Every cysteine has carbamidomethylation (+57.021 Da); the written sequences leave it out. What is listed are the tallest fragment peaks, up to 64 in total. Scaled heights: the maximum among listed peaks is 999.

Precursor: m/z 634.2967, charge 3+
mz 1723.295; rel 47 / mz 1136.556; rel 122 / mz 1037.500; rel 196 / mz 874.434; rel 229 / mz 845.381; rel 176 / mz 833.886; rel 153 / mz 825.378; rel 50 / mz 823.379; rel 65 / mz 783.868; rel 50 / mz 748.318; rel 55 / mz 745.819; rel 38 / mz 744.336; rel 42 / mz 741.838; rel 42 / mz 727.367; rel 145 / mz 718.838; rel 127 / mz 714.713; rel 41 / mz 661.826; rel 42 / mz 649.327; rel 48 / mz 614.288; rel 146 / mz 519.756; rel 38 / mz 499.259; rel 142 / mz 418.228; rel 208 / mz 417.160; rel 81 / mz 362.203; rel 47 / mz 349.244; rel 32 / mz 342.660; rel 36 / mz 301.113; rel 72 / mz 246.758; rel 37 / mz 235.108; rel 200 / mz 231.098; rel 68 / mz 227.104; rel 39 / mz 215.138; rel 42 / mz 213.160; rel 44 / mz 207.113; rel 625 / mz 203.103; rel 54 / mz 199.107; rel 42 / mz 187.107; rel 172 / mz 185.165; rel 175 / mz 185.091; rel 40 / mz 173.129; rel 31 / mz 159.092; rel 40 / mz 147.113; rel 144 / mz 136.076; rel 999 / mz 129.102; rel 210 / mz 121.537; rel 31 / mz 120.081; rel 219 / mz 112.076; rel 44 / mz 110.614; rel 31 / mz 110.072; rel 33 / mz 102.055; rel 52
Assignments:
147.113: y1 +K
362.203: y3 +NT
499.259: y4 +H
614.288: y5 +D
727.367: y6 +I
874.434: y7 +F
1037.500: y8 +Y
1136.556: y9 +V
661.826: y11++ +GE
718.838: y12++ +N
833.886: y14++ +TE
235.108: b2 +AY
129.102: y1-H2O
825.378: y14-NH3++
207.113: a2
203.103: int(TE-CO)
231.098: int(TE)
301.113: int(ENG)
102.055: E immonium
110.072: H immonium
120.081: F immonium
136.076: Y immonium
Suggested sequence: AYTENGEVYFIDHNTK [99%]
Protein's organism: Homo sapiens | Measured neutral mass: 1899.868 Da

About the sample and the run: The sample was sourced from Homo sapiens. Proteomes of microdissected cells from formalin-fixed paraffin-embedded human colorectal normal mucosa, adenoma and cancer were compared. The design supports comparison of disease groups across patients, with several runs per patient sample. Fragmented using HCD.